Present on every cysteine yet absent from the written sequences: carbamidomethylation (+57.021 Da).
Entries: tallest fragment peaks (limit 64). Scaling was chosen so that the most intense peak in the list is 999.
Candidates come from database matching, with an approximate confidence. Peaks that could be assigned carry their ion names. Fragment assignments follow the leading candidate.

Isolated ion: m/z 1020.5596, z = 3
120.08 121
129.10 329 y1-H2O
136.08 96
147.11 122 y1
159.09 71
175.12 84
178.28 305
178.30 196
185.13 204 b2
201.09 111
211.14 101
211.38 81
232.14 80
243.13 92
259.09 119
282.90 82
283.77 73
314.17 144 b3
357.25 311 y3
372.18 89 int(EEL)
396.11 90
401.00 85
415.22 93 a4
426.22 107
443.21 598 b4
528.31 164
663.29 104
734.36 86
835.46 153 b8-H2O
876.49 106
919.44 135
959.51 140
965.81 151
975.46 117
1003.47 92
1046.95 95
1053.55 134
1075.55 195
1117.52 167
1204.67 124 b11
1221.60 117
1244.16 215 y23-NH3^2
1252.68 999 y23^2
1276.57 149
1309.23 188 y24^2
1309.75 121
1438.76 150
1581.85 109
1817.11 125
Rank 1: LAEELPSLTHLNLSGNNLKDISTLEPLK
How sure: 90%
Chemical formula: C135H227N35O45 | Monoisotopic mass: 3058.6550 Da | Explained intensity: 45% | Cleavages seen: 7 of 27 | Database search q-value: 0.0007

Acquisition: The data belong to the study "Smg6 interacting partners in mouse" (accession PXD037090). The sample derives from Mus musculus. Digested with trypsin. The instrument was LTQ Orbitrap Elite, and the fragmentation method was HCD.